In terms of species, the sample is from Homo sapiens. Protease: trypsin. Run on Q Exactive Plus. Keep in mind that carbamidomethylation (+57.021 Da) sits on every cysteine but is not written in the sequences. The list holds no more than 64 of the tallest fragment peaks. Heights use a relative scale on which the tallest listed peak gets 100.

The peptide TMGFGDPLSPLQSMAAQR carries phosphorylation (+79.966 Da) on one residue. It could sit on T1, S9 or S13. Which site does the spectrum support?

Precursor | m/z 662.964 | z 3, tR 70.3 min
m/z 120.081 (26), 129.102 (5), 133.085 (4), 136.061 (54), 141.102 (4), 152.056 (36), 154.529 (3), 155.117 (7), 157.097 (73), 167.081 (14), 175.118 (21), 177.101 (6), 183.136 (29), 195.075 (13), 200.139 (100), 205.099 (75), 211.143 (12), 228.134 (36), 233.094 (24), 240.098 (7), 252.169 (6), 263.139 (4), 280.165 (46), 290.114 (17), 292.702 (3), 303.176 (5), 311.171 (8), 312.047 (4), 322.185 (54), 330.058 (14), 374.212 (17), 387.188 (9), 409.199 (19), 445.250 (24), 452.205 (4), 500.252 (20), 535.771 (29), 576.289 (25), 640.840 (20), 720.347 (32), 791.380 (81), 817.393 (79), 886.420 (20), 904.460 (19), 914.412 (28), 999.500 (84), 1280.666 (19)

ion(s): y7 at 791.380 and y8 at 904.460 | fits: S9 | does not fit: S13. The signal assigned to b2 at 233.094 and b3 at 290.114 is compatible with S9 and not with T1. The site is S9: TMGFGDPLS(+79.97)PLQSMAAQR.

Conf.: 99%
Ions assigned: immonium F at 120.081; y1 at 175.118; a2 at 205.099; b2 at 233.094; b3 at 290.114; y2 at 303.176; y3 at 374.212; y7-H2O 2+ at 387.188; y4 at 445.250; y10-H3PO4 2+ at 535.771; y5 at 576.289; y12-H3PO4 2+ at 640.840; y7 at 791.380; y8 at 904.460; y12-H3PO4 at 1280.666